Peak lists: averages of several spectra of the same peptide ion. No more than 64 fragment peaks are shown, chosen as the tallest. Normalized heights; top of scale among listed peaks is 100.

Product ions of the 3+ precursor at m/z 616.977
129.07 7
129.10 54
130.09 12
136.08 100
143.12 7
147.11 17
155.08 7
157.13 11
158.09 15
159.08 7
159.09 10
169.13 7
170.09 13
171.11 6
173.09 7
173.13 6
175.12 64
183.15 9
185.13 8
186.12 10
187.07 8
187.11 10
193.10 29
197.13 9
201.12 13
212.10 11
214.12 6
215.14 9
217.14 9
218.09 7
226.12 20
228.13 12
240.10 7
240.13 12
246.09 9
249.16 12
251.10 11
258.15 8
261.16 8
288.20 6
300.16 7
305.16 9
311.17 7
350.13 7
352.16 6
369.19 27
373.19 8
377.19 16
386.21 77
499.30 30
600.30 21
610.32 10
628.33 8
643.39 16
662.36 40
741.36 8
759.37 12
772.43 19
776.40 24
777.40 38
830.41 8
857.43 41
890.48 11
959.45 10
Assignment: EKVEAAMAELN[+0.9840]YIPNR (99%)
Modifications: deamidation on N11
Theoretical neutral mass: 1847.9087 Da
Matched intensity: 47%
Bonds covered: 10 of 15
Protein match: Lactose operon repressor (lacI, P03023)
Protein's organism: Escherichia coli
Stretches of unproven order: E1-K2, V3-A6, P14-N15
Identified fragments: 136.08: imm. Y; 386.21: y_3; 175.12: y_1; 662.36: y_5; 777.40: y_6; 499.30: y_4; 369.19: y_3-NH3; 158.09: y_1-NH3; 759.37: b_7; 240.13: b_2-H2O; 212.10: int(PN); 890.48: y_7; 610.32: b_6-H2O; 959.45: b_9; 830.41: b_8; 741.36: b_7-H2O; 258.15: b_2; 628.33: b_6; 300.16: int(VEA)

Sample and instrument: Sample origin: Escherichia coli. Dissociation method: HCD.